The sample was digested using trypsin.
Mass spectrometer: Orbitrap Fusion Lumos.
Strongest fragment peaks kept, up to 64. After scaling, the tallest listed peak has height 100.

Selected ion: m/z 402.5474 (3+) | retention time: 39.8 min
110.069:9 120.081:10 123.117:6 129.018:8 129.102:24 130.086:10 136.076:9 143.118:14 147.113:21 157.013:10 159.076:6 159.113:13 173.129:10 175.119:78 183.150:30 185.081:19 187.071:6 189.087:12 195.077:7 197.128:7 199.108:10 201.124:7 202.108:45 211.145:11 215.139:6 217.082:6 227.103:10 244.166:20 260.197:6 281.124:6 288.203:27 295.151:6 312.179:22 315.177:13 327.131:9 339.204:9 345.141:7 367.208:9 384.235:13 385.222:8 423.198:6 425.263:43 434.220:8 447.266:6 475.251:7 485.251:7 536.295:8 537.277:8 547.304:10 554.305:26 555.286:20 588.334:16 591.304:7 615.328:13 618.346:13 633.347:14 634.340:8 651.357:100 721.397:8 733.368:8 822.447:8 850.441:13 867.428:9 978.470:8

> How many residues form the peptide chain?
Its length is 10 residues.

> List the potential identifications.
PIQTDPELHR
Estimated confidence: very high
Alternatives: n/a

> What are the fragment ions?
{"175.119": "y1", "183.150": "a2", "189.087": "int(TD-CO)", "199.108": "int(PE-CO)", "211.145": "b2", "217.082": "int(TD)", "227.103": "int(PE)", "295.151": "y2-NH3", "312.179": "y2", "327.131": "int(QTD-H2O)", "339.204": "b3", "345.141": "int(QTD)", "425.263": "y3", "434.220": "y7++", "536.295": "y4-H2O", "554.305": "y4", "633.347": "y5-H2O", "651.357": "y5", "867.428": "y7", "978.470": "y8-NH3"}

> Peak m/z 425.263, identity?
The annotation at m/z 425.263 is y3, which stands for the last 3 residues (LHR), charge 1+.

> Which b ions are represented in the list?
b2 and b3.

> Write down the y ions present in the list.
y1, y2, y3, y4, y5 and y7.